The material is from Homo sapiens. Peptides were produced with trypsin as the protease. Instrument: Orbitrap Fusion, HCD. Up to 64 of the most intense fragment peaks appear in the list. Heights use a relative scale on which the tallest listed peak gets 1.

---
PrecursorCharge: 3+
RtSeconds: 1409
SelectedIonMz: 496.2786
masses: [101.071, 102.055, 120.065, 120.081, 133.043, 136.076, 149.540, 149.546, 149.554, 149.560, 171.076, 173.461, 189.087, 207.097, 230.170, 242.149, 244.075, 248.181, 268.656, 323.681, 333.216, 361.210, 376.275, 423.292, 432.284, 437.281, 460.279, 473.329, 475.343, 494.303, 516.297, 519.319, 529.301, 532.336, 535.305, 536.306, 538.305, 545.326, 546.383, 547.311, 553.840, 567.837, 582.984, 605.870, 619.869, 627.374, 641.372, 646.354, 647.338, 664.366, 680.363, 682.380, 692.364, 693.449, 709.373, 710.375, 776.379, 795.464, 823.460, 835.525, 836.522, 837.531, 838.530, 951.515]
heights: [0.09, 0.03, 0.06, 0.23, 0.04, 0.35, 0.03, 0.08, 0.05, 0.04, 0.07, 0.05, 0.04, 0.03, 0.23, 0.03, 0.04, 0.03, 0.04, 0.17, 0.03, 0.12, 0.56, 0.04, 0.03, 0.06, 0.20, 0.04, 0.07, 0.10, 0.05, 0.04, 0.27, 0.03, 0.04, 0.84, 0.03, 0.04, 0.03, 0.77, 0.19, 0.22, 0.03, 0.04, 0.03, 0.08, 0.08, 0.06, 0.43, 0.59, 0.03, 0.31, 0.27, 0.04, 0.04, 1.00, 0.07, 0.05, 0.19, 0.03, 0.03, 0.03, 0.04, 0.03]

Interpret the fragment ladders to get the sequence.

The precursor ion (m/z 496.2786, charge 3+) has a neutral mass of 1485.814 Da.

y ions read from the C-terminal end; the starting point is water plus a proton (19.018):
y1 376.275: +357.257 = K(+229.16)
y2 536.306: +160.031 = C(+57.02)
y3 664.366: +128.060 = Q
Spacing between the final y ion and MH+: 822.46 = unidentified residues

b ions read from the N-terminal end; the starting point is a proton (1.007):
b1 361.210: +360.203 = M with the terminal +229.16
b2 460.279: +99.069 = V
b3 547.311: +87.032 = S
b4 710.375: +163.064 = Y
b5 823.460: +113.085 = L/I
b6 951.515: +128.055 = Q
Taking water and the last b ion from MH+ leaves 517.30 = possibly C(+57.02) + K(+229.16)

The match is (+229.16)-MVSYIQC(+57.02)K(+229.16) (calculated mass 1485.809 Da). The steps do not tell L from I, so the letters chosen there are not shown by the ladders.

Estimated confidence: near certain, 99%
Annotated peaks: 376.275 y1 +K(+229.16), 536.306 y2 +C(+57.02), 268.656 y2^2+, 664.366 y3 +Q, 361.210 b1 +(+229.16)-M, 460.279 b2 +V, 547.311 b3 +S, 710.375 b4 +Y, 823.460 b5 +I, 951.515 b6 +Q, 646.354 y3-18, 647.338 y3-17, 529.301 b3-18, 692.364 b4-18, 333.216 a1, 432.284 a2, 519.319 a3, 682.380 a4, 795.464 a5, 242.149 int(IQ), 101.071 immonium Q, 133.043 immonium C(cam), 136.076 immonium Y, 230.170 cleaved tag